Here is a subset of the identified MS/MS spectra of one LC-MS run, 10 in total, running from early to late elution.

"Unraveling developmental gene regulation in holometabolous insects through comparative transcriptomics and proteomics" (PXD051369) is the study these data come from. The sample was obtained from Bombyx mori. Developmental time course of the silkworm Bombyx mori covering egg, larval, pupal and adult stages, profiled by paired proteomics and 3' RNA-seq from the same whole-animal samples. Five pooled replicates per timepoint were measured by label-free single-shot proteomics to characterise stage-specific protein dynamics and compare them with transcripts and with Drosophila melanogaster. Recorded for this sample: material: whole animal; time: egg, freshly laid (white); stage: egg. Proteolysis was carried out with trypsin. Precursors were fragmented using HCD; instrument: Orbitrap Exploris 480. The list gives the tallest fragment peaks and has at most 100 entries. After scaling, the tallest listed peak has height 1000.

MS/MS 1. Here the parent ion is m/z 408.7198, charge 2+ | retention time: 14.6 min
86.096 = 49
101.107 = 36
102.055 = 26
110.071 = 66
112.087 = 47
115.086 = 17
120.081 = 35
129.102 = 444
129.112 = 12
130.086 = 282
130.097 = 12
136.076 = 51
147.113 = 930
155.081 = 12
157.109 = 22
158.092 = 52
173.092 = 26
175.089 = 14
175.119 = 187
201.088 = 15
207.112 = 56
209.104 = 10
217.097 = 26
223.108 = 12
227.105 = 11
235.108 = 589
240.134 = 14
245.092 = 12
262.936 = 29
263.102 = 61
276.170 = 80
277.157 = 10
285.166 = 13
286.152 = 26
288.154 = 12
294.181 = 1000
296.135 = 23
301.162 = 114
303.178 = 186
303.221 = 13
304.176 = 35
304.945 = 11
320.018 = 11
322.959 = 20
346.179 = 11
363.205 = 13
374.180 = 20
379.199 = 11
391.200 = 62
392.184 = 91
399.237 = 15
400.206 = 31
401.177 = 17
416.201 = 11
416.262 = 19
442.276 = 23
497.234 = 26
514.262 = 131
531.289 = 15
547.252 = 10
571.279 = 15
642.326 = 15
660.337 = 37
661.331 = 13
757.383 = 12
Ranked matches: {"REDAVAR": 0.90}
Molecular formula: C32H57N13O12
Fragment ions: 102.055 Imm-E; 112.087 Imm-R-NH3; 129.112 a1; 157.109 y1-H2O; 158.092 y1-NH3; 175.119 y1; 286.152 b2; 399.237 y4-NH3; 400.206 p-NH3 2+; 401.177 b3; 416.262 y4; 514.262 y5-NH3; 531.289 y5; 571.279 b5; 642.326 b6; 660.337 y6

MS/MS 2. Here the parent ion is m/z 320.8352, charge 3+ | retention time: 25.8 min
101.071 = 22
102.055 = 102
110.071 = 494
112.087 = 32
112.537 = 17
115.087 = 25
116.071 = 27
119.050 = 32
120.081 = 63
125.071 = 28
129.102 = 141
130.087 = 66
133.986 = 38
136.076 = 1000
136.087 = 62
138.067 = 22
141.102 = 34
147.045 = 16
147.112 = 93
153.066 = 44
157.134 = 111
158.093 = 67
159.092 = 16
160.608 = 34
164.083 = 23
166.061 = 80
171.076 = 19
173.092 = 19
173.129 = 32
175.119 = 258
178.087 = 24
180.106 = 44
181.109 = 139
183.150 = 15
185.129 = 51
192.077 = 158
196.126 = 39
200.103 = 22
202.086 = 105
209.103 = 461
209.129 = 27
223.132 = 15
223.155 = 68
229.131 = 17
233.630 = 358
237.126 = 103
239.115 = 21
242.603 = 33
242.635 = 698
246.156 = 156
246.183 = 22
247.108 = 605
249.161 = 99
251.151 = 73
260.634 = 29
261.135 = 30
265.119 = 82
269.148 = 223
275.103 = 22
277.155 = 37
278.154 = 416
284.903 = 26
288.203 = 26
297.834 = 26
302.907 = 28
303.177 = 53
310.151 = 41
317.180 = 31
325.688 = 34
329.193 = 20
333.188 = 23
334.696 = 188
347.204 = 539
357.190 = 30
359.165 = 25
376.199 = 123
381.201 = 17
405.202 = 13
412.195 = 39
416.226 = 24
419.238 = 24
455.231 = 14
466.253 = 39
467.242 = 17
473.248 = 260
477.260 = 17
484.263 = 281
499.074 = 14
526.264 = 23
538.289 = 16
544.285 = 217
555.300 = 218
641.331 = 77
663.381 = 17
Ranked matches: {"EYLAHTAR": 0.99}
Molecular formula: C42H65N13O13
From protein: FYVE-type domain-containing protein (A0A8R2LUL6)
Species: Bombyx mori
Fragment ions: 102.055 a1; 110.071 Imm-H; 112.087 Imm-R-NH3; 136.076 Imm-Y; 157.134 int. LA-CO; 158.093 y1-NH3; 173.092 int. TA; 175.119 y1; 181.109 int. AH-CO; 185.129 int. LA; 209.103 int. AH; 229.131 y2-NH3; 233.630 y4-H2O 2+; 239.115 int. HT; 242.635 y4 2+; 246.156 y2; 249.161 int. YL-CO; 265.119 a2; 269.148 y5-H2O 2+; 275.103 b2-H2O; 277.155 int. YL; 278.154 y5 2+; 310.151 int. AHT; 325.688 y6-H2O 2+; 329.193 y3-H2O; 334.696 y6 2+; 347.204 y3; 416.226 y7 2+; 466.253 y4-H2O; 484.263 y4; 555.300 y5

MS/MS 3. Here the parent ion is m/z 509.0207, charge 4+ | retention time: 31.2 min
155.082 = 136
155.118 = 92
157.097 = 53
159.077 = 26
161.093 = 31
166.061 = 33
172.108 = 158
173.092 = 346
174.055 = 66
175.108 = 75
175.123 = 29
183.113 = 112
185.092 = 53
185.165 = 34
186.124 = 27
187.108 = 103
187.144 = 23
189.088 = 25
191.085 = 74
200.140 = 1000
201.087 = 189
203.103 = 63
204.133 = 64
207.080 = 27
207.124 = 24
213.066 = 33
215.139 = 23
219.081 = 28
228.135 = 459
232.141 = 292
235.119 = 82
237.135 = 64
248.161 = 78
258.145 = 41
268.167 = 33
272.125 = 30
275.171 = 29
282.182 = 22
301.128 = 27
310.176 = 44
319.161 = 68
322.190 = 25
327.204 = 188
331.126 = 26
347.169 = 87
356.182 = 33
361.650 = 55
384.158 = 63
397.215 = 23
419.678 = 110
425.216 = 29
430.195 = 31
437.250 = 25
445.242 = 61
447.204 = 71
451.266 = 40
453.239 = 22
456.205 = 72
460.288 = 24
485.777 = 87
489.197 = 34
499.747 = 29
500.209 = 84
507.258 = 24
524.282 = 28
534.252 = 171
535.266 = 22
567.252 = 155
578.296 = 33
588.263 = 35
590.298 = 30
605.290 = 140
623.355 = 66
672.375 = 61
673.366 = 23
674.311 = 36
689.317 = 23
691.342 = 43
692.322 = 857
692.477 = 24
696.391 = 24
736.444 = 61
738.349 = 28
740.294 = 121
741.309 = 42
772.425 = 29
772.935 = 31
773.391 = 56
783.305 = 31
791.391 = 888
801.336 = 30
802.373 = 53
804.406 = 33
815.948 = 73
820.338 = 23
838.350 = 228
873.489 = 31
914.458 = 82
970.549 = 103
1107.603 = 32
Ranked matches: {"AETTSTVHVHPHLYGKQK": 0.90}
Molecular formula: C90H141N27O27
Fragment ions: 173.092 a2; 201.087 b2; 258.145 y2-NH3; 275.171 y2; 437.250 y7 2+; 460.288 y4; 485.777 y8 2+; 623.355 y5; 672.375 y11 2+; 736.444 y6; 772.425 y13 2+; 815.948 y14 2+; 873.489 y7; 970.549 y8; 1107.603 y9

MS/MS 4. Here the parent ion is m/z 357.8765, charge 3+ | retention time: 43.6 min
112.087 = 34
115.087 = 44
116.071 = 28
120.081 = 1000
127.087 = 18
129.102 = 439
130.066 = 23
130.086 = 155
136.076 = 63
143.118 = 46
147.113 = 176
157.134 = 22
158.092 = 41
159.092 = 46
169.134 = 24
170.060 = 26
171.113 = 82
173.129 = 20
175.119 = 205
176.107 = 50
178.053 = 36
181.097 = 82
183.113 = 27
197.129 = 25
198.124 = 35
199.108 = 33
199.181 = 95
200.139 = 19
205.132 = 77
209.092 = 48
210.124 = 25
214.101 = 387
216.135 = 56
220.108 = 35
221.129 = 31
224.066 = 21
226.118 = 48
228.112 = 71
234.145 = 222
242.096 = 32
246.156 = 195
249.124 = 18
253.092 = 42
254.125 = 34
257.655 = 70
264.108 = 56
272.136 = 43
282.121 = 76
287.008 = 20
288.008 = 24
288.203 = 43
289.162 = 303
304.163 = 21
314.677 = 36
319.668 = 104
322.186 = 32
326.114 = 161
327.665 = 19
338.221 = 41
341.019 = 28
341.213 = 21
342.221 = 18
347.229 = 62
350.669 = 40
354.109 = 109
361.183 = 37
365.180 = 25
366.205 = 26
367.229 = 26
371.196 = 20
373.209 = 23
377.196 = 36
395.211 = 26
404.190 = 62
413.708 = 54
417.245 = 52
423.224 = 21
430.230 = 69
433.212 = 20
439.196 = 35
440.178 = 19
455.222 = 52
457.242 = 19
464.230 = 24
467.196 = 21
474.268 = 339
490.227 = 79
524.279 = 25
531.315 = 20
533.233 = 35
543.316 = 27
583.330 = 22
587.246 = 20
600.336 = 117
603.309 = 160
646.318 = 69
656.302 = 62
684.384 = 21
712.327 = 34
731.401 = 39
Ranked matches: {"LLNKLEDAR": 0.90}
Molecular formula: C46H82N14O15
From protein: TUG ubiquitin-like domain-containing protein (A0A8R2GAD7)
Species: Bombyx mori
Fragment ions: 112.087 Imm-R-NH3; 158.092 y1-NH3; 175.119 y1; 181.097 y3 2+; 199.181 a2; 246.156 y2; 341.213 b3; 361.183 y3; 366.205 y6 2+; 423.224 y7 2+; 490.227 y4; 603.309 y5; 731.401 y6

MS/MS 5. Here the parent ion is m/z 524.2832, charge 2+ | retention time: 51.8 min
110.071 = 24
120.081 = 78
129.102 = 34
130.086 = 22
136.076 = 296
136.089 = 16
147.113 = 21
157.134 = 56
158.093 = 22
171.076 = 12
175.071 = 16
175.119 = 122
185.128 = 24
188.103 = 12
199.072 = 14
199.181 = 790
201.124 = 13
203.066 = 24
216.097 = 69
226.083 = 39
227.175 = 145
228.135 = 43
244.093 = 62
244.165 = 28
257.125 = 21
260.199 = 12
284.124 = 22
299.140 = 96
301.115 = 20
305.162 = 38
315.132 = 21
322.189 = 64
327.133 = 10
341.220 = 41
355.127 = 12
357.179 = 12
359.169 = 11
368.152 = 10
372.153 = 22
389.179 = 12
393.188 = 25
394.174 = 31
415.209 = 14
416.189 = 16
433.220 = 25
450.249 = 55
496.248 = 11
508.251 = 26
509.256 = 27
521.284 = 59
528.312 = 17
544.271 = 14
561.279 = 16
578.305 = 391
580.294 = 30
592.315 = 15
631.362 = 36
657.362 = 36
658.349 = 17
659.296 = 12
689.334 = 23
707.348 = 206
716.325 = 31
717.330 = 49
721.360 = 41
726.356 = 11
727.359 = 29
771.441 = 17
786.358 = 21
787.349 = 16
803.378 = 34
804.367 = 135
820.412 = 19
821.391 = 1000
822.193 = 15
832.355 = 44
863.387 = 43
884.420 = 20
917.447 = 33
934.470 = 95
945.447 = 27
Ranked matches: {"LINEGAQFR": 0.99}
Molecular formula: C46H74N14O14
From protein: Presequence protease, mitochondrial (A0A8R2AIX7)
Species: Bombyx mori
Fragment ions: 120.081 Imm-F; 158.093 y1-NH3; 175.119 y1; 199.181 a2; 216.097 int. NE-CO; 226.083 int. NE-H2O; 227.175 b2; 228.135 int. IN; 244.093 int. NE; 257.125 int. GAQ; 301.115 int. NEG; 305.162 y2-NH3; 322.189 y2; 341.220 b3; 357.179 int. INE; 372.153 int. NEGA; 433.220 y3-NH3; 450.249 y3; 521.284 y4; 561.279 y5-NH3; 578.305 y5; 689.334 y6-H2O; 707.348 y6; 803.378 y7-H2O; 804.367 y7-NH3; 821.391 y7; 917.447 y8-NH3; 934.470 y8

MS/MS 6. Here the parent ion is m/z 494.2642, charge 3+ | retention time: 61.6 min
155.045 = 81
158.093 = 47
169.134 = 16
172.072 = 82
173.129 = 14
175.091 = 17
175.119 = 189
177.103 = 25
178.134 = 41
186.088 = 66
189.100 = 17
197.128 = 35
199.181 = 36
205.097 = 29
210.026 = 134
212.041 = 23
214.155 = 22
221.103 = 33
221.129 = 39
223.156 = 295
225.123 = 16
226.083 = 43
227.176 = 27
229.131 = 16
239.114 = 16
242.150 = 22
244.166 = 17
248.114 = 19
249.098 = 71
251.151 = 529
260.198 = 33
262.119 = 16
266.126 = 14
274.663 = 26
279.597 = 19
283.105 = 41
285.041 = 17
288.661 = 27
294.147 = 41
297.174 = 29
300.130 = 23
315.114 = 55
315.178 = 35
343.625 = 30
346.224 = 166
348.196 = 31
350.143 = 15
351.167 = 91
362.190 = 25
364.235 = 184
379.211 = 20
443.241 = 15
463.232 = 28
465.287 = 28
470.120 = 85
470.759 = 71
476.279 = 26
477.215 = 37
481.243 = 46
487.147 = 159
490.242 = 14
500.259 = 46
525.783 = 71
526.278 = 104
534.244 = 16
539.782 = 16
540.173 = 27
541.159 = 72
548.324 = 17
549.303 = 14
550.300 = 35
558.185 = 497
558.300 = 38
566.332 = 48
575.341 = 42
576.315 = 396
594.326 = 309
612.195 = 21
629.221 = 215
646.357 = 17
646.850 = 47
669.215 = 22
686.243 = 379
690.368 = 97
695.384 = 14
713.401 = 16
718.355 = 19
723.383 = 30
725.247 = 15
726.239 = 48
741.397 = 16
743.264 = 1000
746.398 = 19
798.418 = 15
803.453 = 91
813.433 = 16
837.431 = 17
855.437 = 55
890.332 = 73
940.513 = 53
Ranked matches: {"GNQIQHIDVESLK": 0.90}
Molecular formula: C63H105N19O22
From protein: Uncharacterized protein (A0A8R1WG48)
Species: Bombyx mori
Fragment ions: 155.045 b2-NH3; 172.072 b2; 260.198 y2; 283.105 b3-NH3; 300.130 b3; 470.759 y8 2+; 525.783 y9-H2O 2+; 526.278 y9-NH3 2+; 575.341 y5; 646.357 y11-H2O 2+; 646.850 y11-NH3 2+; 690.368 y6; 803.453 y7; 940.513 y8

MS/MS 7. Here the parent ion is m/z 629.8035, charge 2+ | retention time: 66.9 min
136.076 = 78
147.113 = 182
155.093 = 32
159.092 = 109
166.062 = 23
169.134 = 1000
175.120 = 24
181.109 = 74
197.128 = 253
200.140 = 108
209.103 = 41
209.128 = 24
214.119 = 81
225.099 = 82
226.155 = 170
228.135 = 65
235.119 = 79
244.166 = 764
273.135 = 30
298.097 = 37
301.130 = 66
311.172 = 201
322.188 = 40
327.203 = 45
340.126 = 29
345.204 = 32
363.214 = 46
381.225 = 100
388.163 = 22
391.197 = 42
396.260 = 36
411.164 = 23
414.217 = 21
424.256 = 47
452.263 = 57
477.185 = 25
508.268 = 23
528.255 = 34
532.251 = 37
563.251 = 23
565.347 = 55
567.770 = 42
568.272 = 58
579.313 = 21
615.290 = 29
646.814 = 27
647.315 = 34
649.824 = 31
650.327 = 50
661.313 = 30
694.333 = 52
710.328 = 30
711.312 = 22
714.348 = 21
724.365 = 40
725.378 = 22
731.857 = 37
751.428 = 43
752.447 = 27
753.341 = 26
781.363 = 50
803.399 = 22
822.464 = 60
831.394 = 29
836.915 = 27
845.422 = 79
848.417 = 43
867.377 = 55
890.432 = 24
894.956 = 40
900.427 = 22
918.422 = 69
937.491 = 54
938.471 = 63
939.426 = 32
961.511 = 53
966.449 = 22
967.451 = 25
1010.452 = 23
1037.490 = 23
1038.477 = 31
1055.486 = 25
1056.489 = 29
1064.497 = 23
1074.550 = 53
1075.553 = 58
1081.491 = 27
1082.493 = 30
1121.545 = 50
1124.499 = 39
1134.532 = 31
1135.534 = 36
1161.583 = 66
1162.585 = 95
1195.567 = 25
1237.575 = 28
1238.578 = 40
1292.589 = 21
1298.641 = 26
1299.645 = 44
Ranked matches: {"HC[Carbamidomethyl]LASWIESR": 0.90}
Molecular formula: C54H83N17O16S
Fragment ions: 159.092 Imm-W; 175.120 y1; 298.097 b2; 391.197 y3; 831.394 y7-NH3; 961.511 y8; 1121.545 y9

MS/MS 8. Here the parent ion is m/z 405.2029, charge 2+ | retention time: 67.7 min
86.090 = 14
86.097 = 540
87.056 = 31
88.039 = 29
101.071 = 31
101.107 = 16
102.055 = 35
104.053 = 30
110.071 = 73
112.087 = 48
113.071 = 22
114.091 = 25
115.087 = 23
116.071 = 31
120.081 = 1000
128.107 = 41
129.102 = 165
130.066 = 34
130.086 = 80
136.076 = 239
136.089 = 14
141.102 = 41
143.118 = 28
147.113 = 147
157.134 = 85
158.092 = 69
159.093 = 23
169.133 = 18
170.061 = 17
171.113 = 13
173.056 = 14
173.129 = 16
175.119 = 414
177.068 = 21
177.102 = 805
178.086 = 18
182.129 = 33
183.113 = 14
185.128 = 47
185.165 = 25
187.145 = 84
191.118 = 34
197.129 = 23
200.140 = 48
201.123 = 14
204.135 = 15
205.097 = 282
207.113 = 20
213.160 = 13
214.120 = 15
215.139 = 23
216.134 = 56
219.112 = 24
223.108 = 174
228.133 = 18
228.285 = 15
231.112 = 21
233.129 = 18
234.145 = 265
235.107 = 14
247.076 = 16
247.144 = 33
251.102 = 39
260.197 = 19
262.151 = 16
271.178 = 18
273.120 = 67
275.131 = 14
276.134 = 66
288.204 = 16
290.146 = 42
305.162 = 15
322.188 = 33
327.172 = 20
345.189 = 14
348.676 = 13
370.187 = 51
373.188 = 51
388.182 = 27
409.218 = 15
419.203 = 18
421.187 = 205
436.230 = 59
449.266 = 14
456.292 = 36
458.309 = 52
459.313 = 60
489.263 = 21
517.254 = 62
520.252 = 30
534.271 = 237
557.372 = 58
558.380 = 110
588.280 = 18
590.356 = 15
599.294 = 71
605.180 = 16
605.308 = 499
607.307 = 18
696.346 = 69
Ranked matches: {"GFALMDR": 0.95}
Molecular formula: C35H56N10O10S
Fragment ions: 86.097 Imm-L/I; 88.039 Imm-D; 104.053 Imm-M; 112.087 Imm-R-NH3; 120.081 Imm-F; 157.134 int. AL-CO; 158.092 y1-NH3; 175.119 y1; 177.102 a2; 185.128 int. AL; 191.118 int. FA-CO; 205.097 b2; 219.112 int. FA; 247.076 int. MD; 273.120 y2-NH3; 276.134 b3; 290.146 y2; 421.187 y3; 534.271 y4; 588.280 y5-NH3; 605.308 y5

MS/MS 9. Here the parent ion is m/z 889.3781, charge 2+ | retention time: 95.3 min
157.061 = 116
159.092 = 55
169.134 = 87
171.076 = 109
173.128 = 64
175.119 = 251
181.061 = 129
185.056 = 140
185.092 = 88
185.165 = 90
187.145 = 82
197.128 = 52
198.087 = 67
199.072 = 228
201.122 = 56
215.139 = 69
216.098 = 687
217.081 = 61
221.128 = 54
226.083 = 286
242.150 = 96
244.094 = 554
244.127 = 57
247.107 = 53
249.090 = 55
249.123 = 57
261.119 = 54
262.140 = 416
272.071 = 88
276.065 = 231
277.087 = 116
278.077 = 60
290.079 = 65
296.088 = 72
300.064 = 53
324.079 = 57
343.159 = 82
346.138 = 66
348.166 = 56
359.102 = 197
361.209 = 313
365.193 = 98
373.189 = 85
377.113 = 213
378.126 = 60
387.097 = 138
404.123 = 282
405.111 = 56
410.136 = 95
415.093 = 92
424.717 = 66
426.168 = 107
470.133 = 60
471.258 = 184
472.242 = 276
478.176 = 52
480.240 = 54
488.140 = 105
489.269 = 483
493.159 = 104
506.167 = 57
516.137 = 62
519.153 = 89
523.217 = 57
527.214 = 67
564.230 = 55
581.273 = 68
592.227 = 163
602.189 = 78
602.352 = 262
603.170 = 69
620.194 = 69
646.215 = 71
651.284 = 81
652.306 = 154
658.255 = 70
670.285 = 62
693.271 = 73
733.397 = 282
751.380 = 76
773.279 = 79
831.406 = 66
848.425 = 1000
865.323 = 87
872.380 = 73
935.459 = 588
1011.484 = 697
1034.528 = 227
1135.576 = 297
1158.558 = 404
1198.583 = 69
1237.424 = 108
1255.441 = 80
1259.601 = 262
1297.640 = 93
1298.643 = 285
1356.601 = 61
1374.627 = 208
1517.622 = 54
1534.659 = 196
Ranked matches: {"NEC[Carbamidomethyl]DTFYDMIQVDK": 0.99}
Molecular formula: C75H112N18O28S2
From protein: Replication protein A subunit (BmRPA1, Q5TLD3)
Species: Bombyx mori
Fragment ions: 199.072 int. DT-H2O; 216.098 a2; 217.081 int. DT; 221.128 int. TF-CO; 226.083 b2-H2O; 242.150 int. IQ; 244.094 b2; 244.127 y2-H2O; 249.123 int. TF; 262.140 y2; 272.071 int. EC[Carbamidomethyl]-H2O; 276.065 int. C[Carbamidomethyl]D; 290.079 int. EC[Carbamidomethyl]; 359.102 int. C[Carbamidomethyl]DT-H2O; 361.209 y3; 373.189 int. MIQ; 377.113 int. C[Carbamidomethyl]DT; 387.097 b3-NH3; 404.123 b3; 405.111 int. EC[Carbamidomethyl]D; 424.717 y7 2+; 426.168 int. FYD; 471.258 y4-H2O; 472.242 y4-NH3; 489.269 y4; 519.153 b4; 527.214 int. DTFY; 602.189 b5-H2O; 602.352 y5; 603.170 b5-NH3; 620.194 b5; 733.397 y6; 848.425 y7; 1011.484 y8; 1158.558 y9; 1259.601 y10; 1374.627 y11; 1517.622 y12-NH3; 1534.659 y12

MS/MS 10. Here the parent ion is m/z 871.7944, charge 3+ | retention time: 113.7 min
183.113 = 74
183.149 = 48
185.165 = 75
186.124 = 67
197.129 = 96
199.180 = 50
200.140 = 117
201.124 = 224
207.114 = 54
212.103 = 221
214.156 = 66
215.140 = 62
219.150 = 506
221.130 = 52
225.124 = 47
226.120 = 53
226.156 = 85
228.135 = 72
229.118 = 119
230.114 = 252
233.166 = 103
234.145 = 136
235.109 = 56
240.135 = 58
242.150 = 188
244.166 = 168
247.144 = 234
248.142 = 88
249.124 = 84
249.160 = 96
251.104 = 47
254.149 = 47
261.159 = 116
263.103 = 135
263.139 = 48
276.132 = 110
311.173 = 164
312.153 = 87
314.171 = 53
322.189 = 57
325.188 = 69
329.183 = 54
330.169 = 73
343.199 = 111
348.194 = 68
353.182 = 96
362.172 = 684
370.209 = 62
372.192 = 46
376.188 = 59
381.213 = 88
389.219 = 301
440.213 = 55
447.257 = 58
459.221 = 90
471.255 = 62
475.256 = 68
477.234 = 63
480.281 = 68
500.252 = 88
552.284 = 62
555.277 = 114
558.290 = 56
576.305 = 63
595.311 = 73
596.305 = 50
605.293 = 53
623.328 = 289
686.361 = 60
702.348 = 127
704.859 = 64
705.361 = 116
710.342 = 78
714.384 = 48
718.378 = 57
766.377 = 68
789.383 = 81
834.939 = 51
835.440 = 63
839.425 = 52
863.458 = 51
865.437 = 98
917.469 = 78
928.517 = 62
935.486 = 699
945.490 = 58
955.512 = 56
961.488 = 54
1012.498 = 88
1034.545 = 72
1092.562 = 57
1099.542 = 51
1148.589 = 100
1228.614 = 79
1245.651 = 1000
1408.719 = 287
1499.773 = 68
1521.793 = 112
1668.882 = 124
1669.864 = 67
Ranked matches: {"VFDLTQLQFLYPNVPKDDVFSK": 0.99}
Molecular formula: C124H185N27O35
Fragment ions: 197.129 int. VP; 201.124 int. DL-CO; 207.114 int. FS-CO; 212.103 int. PN; 214.156 int. QL-CO; 215.140 int. LT; 219.150 a2; 226.156 int. PK; 229.118 int. DL; 230.114 int. TQ; 233.166 int. FL-CO; 234.145 y2; 235.109 int. FS; 242.150 int. QL; 247.144 b2; 248.142 int. QF-CO; 261.159 int. FL; 263.103 int. FD; 276.132 int. QF; 311.173 int. PNV; 312.153 int. DLT-H2O; 325.188 int. LTQ-H2O; 330.169 int. DLT; 343.199 int. LTQ; 362.172 b3; 370.209 int. QLQ; 376.188 int. FDL; 381.213 y3; 389.219 int. LQF; 447.257 a4; 471.255 int. TQLQ; 475.256 b4; 477.234 int. FDLT; 480.281 y4; 552.284 int. QFLY; 555.277 int. PKDDV; 558.290 b5-H2O; 576.305 b5; 595.311 y5; 623.328 y11 2+; 686.361 b6-H2O; 702.348 int. PKDDVF; 704.859 y12 2+; 710.342 y6; 834.939 y14 2+; 835.440 y14 2+ isotope; 917.469 y8-H2O; 935.486 y8; 955.512 y16 2+; 1034.545 y9; 1092.562 b9; 1148.589 y10; 1228.614 y11-NH3; 1245.651 y11; 1408.719 y12; 1521.793 y13; 1668.882 y14